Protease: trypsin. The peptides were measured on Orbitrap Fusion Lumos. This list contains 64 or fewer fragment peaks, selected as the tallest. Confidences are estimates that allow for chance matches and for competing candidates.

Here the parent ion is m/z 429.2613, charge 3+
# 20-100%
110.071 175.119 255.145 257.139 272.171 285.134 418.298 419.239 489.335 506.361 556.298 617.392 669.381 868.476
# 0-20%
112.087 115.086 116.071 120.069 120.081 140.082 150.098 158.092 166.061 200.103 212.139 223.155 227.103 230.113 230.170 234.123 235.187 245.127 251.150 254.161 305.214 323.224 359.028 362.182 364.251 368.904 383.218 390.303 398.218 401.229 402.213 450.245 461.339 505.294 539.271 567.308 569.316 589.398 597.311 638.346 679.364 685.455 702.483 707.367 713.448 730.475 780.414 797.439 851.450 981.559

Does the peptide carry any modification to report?
Yes, record a TMTpro tag on the N-terminus.

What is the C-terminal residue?
Arginine, i.e. R.

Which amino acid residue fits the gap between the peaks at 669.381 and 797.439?
The interval measures 128.058 and matches glutamine (Q), residue mass 128.059.

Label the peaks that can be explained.
imm(H) 110.071, imm(R-NH3) 112.087, imm(F) 120.081, y1-NH3 158.092, y1 175.119, AQ internal 200.103, IH-CO internal 223.155, FP internal 245.127, IH internal 251.150, y2-H2O 254.161, y2-NH3 255.145, HF-CO internal 257.139, y2 272.171, HF internal 285.134, cleaved tag 305.214, a1 390.303, IHF internal 398.218, y3-H2O 401.229, y3-NH3 402.213, b1 418.298, y3 419.239, AQIH internal 450.245, a2 461.339, b2 489.335, y4-NH3 539.271, y4 556.298, a3 589.398, b3 617.392, y5 669.381, a4 702.483, b4-NH3 713.448, b4 730.475, y6-NH3 780.414, y6 797.439, y7-NH3 851.450, y7 868.476

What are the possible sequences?
- (tmtpro)-LAQIHFPR (confident)

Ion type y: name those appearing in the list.
y1, y2, y3, y4, y5, y6 and y7.

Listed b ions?
b1, b2, b3 and b4.

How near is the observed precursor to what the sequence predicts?
The calculated m/z comes out at 429.2615, for an error of -0.5 ppm.

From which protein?
Alpha-1-antitrypsin 1-1 (Serpina1a, P07758), residues 301 to 308 (other genes whose proteins hold it: 1).